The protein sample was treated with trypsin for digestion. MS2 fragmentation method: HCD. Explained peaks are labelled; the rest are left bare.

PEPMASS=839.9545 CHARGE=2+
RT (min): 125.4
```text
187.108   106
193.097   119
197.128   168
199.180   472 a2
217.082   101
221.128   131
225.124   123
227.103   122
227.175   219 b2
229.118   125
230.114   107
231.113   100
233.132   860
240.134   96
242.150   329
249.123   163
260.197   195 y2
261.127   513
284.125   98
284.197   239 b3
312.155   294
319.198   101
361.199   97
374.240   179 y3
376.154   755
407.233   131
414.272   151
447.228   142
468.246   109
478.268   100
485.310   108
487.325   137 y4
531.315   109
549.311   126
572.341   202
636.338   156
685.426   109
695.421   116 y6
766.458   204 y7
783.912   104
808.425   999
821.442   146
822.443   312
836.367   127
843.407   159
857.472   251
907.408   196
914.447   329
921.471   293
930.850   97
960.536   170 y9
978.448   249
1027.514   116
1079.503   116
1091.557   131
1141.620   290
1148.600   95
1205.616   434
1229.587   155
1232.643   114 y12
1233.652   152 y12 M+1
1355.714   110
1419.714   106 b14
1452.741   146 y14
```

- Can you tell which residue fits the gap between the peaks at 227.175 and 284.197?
  Between the peaks lies a gap of 57.022, matching glycine (G), for which the residue mass is 57.021.

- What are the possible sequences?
  ILGYGSQGHAHALNLK (almost certain, 99%)

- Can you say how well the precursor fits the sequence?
  By calculation the m/z is 839.9548, which means an error of -0.4 ppm.

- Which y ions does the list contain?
  y2, y3, y4, y6, y7, y9, y12 and y14.